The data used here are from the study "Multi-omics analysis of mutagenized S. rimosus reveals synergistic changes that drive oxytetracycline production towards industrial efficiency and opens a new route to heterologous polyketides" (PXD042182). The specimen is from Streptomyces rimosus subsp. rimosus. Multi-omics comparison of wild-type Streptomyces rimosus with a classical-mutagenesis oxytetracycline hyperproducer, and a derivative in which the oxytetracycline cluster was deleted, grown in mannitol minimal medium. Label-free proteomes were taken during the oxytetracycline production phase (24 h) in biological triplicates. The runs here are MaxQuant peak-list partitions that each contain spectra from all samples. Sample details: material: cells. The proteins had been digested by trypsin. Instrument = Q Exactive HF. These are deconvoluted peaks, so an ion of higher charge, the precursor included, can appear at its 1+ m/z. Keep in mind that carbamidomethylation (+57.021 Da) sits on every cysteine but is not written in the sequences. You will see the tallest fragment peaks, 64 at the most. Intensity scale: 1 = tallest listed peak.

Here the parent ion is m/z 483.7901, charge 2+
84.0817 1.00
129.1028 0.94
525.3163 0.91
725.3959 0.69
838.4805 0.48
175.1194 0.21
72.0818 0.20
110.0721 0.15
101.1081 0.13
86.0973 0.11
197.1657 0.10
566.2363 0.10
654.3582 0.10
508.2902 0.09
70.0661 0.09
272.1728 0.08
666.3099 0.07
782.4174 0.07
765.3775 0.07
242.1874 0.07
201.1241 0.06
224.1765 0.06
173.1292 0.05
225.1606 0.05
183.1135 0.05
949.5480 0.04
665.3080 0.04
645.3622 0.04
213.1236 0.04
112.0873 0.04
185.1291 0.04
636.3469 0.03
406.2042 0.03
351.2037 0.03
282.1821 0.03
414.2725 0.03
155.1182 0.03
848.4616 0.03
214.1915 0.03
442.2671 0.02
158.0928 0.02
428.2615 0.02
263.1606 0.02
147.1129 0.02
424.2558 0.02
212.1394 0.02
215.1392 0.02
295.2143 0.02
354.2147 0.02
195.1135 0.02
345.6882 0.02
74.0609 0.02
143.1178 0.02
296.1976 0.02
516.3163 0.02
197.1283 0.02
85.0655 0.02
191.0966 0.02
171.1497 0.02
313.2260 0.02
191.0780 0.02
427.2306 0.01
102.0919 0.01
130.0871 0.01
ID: KLAEPGPVR
Est. probability: 0.99
Alternative assignments: none found
PTMs: none; Precursor error: -0.2 ppm; Share of listed intensity explained: 67%; From protein: UDP-glucose 4-epimerase (galE3, A0ABY3Z6Q0); Position in protein: 235-243; Organism: Streptomyces rimosus; Precursor neutral mass: 965.566 Da
Interpreted peaks:
84.0817 1.00 (imm K-NH3)
129.1028 0.94 (unknown)
525.3163 0.91 (y5+)
725.3959 0.69 (y7+)
838.4805 0.48 (y8+)
175.1194 0.21 (y1+)
72.0818 0.20 (imm V)
110.0721 0.15 (unknown)
101.1081 0.13 (a1+)
86.0973 0.11 (imm L/I)
197.1657 0.10 (unknown)
566.2363 0.10 (unknown)
654.3582 0.10 (y6+)
508.2902 0.09 (y5-NH3+)
70.0661 0.09 (imm P)
272.1728 0.08 (unknown)
666.3099 0.07 (unknown)
782.4174 0.07 (unknown)
765.3775 0.07 (unknown)
242.1874 0.07 (b2+)
201.1241 0.06 (unknown)
224.1765 0.06 (b2-H2O+)
173.1292 0.05 (unknown)
225.1606 0.05 (b2-NH3+)
183.1135 0.05 (unknown)
949.5480 0.04 (unknown)
665.3080 0.04 (unknown)
645.3622 0.04 (unknown)
213.1236 0.04 (b4-NH3++)
112.0873 0.04 (imm R-NH3)
185.1291 0.04 (int. LA)
636.3469 0.03 (y6-H2O+)
406.2042 0.03 (unknown)
351.2037 0.03 (int. PGPV)
282.1821 0.03 (unknown)
414.2725 0.03 (a4+)
155.1182 0.03 (unknown)
848.4616 0.03 (unknown)
214.1915 0.03 (a2+)
442.2671 0.02 (b4+)
158.0928 0.02 (y1-NH3+)
428.2615 0.02 (y4+)
263.1606 0.02 (y5++)
147.1129 0.02 (unknown)
424.2558 0.02 (b4-H2O+)
212.1394 0.02 (unknown)
215.1392 0.02 (unknown)
295.2143 0.02 (b3-H2O+)
354.2147 0.02 (y3-NH3+)
195.1135 0.02 (unknown)
345.6882 0.02 (unknown)
74.0609 0.02 (unknown)
143.1178 0.02 (unknown)
296.1976 0.02 (b3-NH3+)
516.3163 0.02 (unknown)
197.1283 0.02 (int. PV)
85.0655 0.02 (unknown)
191.0966 0.02 (unknown)
171.1497 0.02 (unknown)
313.2260 0.02 (b3+)
191.0780 0.02 (unknown)
427.2306 0.01 (unknown)
102.0919 0.01 (unknown)
130.0871 0.01 (unknown)